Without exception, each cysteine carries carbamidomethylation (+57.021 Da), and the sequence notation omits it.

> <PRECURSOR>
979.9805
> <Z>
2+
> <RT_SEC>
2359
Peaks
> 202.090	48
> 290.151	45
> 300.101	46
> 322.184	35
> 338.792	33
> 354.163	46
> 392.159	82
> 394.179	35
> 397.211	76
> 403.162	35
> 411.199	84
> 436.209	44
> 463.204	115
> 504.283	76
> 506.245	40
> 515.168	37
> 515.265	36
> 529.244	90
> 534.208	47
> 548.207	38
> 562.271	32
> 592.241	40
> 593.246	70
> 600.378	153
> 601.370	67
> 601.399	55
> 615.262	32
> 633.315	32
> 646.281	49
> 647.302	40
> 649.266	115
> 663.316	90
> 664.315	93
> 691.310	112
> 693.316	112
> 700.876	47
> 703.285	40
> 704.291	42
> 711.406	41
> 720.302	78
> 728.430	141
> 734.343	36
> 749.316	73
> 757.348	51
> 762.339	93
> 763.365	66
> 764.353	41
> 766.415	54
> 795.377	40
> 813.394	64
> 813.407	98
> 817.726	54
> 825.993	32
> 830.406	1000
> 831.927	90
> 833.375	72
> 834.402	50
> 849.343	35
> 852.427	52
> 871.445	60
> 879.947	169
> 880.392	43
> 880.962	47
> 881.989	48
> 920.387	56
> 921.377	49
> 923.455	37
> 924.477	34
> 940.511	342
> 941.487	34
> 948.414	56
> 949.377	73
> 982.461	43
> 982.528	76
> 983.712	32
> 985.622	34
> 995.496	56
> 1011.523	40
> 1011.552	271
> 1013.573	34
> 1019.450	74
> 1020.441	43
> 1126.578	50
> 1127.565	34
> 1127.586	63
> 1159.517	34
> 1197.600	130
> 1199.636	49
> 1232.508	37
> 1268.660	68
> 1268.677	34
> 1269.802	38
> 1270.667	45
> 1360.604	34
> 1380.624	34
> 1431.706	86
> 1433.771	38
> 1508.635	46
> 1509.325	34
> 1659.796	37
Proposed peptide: AEVPMYAADAPDQPKVEK, 99%
Modified residues: none | Formula: C86H135N21O29S | Calculated monoisotopic mass: 1957.9455 Da | Precursor error: +0.5 ppm | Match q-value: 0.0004 | Neutral mass: 1957.946 Da
Annotation: {"397.211": "b4", "463.204": "internal-PMYA", "600.378": "y5", "649.266": "internal-PMYAAD", "663.316": "a6", "691.310": "b6", "711.406": "y6-17", "728.430": "y6", "762.339": "b7", "830.406": "y15^2", "833.375": "b8", "879.947": "y16^2", "940.511": "y8", "948.414": "b9", "1011.552": "y9", "1019.450": "b10", "1126.578": "y10", "1127.586": "y10+i", "1197.600": "y11", "1268.660": "y12", "1431.706": "y13", "1659.796": "y15"}

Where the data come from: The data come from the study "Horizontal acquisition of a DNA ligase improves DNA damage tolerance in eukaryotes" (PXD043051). The sample derives from Adineta vaga. Sample details: material: whole animal soluble protein extract. Peptides were generated by digestion with trypsin. Spectra from timsTOF Pro.